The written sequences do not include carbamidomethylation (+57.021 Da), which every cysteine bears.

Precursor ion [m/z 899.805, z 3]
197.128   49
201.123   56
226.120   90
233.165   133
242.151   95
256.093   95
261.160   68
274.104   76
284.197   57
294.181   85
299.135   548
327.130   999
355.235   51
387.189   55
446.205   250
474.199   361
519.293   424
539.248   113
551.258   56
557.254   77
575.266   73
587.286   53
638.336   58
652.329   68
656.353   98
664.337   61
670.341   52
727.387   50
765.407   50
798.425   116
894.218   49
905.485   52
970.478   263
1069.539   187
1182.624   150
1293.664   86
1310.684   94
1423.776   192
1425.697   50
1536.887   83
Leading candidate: (-17.03)-QSGAFLSTSEGLILQLVGDAAHPQFK
Probability: 0.99
PTMs: cyclisation to pyroglutamate on the N-terminus; Molecular formula: C122H189N31O38; Intensity explained: 84%; Bond coverage: 15 of 25; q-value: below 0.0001; Residues the ladder does not order: S2-G3, S7-I13, G18-D19, P23-Q24, F25-K26
Identified fragments: y2 294.181 | y4 519.293 | y5 656.353 | y6 727.387 | y7 798.425 | y9 970.478 | y10 1069.539 | y11 1182.624 | y12 1310.684 | y13 1423.776 | y25 2+ 1293.664 | b3 256.093 | b4 327.130 | b5 474.199 | b6 587.286 | a4 299.135 | a5 446.205 | internal-LS 201.123 | internal-PQ 226.120 | internal-FL-CO 233.165 | internal-LQ 242.151 | internal-FL 261.160 | internal-SEG 274.104 | internal-GLI 284.197 | internal-ILQ 355.235 | internal-SEGL 387.189

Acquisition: Sample origin: Felis catus. Sample details: material: brain tissue; health: healthy. Protein cleavage by trypsin. Mass spectrometer: Q Exactive HF. Fragmentation method: HCD.